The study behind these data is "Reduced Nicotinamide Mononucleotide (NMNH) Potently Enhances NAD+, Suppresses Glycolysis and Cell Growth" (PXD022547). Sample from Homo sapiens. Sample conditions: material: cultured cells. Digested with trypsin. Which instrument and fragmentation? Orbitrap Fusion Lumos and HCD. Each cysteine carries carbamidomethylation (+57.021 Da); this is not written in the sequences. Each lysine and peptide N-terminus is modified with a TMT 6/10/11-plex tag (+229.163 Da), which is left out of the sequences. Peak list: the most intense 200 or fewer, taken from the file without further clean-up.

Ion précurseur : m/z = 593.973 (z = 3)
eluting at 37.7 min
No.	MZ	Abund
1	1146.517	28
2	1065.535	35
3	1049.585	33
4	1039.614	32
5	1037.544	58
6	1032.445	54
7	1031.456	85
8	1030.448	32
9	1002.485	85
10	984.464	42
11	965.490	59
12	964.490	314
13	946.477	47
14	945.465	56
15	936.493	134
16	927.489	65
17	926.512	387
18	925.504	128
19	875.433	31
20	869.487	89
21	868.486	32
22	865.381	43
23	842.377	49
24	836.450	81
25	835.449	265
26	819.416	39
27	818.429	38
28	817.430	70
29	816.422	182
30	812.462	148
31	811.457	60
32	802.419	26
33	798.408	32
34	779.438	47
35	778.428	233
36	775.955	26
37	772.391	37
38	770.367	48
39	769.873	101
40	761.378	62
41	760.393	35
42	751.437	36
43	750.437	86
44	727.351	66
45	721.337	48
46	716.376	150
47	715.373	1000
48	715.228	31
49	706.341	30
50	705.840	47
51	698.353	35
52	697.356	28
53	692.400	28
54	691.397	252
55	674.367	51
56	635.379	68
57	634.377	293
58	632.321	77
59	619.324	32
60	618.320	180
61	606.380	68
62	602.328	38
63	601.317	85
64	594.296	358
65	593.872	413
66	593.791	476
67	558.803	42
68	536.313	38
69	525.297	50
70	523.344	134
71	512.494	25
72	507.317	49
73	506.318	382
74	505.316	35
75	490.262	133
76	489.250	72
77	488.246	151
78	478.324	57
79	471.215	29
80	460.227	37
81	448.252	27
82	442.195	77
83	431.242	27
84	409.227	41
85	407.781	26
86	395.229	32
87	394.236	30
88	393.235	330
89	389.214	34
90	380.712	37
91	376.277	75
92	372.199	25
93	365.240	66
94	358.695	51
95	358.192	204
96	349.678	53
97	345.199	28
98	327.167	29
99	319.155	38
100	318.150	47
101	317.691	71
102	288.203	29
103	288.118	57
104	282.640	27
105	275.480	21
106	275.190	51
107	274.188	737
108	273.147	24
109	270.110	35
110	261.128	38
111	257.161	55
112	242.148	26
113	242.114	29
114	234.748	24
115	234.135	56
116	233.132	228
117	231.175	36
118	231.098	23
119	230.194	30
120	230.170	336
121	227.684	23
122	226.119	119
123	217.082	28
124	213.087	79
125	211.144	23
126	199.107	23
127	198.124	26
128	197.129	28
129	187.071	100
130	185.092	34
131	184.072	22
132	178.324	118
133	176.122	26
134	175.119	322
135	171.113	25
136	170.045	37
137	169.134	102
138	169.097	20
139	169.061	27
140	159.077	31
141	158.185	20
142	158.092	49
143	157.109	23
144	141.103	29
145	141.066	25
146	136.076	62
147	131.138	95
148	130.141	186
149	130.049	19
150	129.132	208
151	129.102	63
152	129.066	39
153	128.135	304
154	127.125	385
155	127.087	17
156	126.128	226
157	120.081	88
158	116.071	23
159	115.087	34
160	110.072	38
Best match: YLQGSGETPQTDVR [0.99]
Formula: C73[13C]4H123N20[15N]O27
Share of listed intensity explained: 62%
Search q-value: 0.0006
Protein: Neutral alpha-glucosidase AB (GANAB, Q14697)
Protein positions: 341-354
Matched peaks:
y6	715.37
y2	274.19
reporter ion	127.13
b2	506.32
intact tag	230.17
b1	393.24
y1	175.12
b7	964.49
reporter ion	128.14
b3	634.38
b6	835.45
b4	691.40
b5	778.43
reporter ion	126.13
reporter ion	129.13
y6^2	358.19
reporter ion	130.14
y7	816.42
y5	618.32
y6+i	716.38
a7	936.49
y4	490.26
PQ internal	226.12
GE internal	187.07
reporter ion	131.14
a5	750.44
y9	1002.49
b6+i	836.45
ET-H2O internal	213.09
PQTD internal	442.20
y7+i	817.43
b3+i	635.38
a3	606.38
a1	365.24
immonium Y	136.08
b7+i	965.49
a8	1037.54
GET internal	288.12
a2	478.32
y8	945.47
y2-NH3	257.16
y6-NH3^2	349.68
y6^2+i	358.70
b4-NH3	674.37
y2+i	275.19
y1-NH3	158.09
b2+i	507.32
b5+i	779.44
y8+i	946.48
y7+2i	818.43
intact tag+i	231.18
a5+i	751.44
GET-H2O internal	270.11
b8	1065.54
y6-NH3	698.35
y3	389.21
y5+i	619.32
y7-H2O	798.41
GE-CO internal	159.08
b1+i	394.24
TPQ internal	327.17
y6-H2O	697.36
b4+i	692.40
TD internal	217.08
GE-H2O internal	169.06
PQ-CO internal	198.12
LQ internal	242.15
y1+i	176.12
TP-CO internal	171.11
ET internal	231.10
TP internal	199.11
y1-H2O	157.11